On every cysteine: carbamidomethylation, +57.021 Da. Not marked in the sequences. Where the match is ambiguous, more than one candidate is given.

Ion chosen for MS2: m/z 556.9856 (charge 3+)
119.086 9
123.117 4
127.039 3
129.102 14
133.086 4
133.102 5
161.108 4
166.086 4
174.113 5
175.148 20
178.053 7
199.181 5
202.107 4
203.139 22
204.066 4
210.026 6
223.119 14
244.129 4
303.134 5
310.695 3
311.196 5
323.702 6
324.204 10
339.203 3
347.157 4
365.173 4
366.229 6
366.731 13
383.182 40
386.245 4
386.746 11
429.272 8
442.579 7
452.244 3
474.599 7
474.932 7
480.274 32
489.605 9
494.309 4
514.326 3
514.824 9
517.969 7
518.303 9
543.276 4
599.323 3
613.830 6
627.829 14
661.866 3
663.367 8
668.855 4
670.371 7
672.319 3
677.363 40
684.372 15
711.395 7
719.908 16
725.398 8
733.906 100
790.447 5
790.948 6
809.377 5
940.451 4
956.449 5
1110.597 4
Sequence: KDLGEEHFKGLVLIA - 99%
Mods: none | Formula: C77H125N19O22 | Bonds covered: 9 of 14 | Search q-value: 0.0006 | Neutral mass: 1667.935 Da | Residues whose order the peaks leave open: K1-D2, L3-E5, K9-L11
Identified fragments:
y2: 203.139
b2: 244.129
b3-H2O: 339.203
b5: 543.276
b11++: 627.829
b12-NH3++: 668.855
b6: 672.319
b12++: 677.363
b13-NH3++: 725.398
b13++: 733.906
b14++: 790.447
b14++ isotope: 790.948
b7: 809.377
b8: 956.449

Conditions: organism=Homo sapiens. The sample: genotype: CPE knockout. These are peptides measured without any protease digest. Source instrument: Orbitrap Exploris 480.